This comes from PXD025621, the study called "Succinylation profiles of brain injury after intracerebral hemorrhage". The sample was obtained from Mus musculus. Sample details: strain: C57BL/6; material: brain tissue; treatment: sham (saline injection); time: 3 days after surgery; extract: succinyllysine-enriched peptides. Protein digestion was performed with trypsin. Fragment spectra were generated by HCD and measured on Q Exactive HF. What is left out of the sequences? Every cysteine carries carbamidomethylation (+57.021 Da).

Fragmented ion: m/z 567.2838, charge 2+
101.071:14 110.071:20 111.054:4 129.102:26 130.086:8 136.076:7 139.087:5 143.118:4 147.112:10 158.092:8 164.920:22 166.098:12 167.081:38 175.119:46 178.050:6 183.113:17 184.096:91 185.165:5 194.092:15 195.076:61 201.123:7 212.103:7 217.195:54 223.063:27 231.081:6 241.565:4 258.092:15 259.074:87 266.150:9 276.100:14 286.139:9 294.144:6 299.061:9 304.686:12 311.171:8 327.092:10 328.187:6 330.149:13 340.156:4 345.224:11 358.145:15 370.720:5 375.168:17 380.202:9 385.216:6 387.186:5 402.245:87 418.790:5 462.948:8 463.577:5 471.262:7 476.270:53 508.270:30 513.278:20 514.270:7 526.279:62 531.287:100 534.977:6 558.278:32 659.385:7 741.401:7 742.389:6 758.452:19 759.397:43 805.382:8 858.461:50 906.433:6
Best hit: QM(ox)VK(succ)EGGIR
Posterior probability: 99%
Molecular formula: C46H80N14O17S
Share of listed intensity explained: 44%
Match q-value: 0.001
Neutral mass: 1132.553 Da
Residues the ladder does not order: Q1-M2, G7-I8
What each peak is: y1 = 175.119 | y3 = 345.224 | y4 = 402.245 | y5 = 531.287 | y5²⁺ = 266.150 | y6 = 759.397 | y6²⁺ = 380.202 | y7 = 858.461 | b2 = 276.100 | b3 = 375.168 | y1-NH3 = 158.092 | y4-NH3 = 385.216 | y5-H2O = 513.278 | b2-CH4SO = 212.103 | b2-H2O = 258.092 | b2-NH3 = 259.074 | b3-CH4SO = 311.171 | b3-NH3 = 358.145 | a1 = 101.071 | precursor-H2O²⁺ = 558.278 | int. VK(succ) = 328.187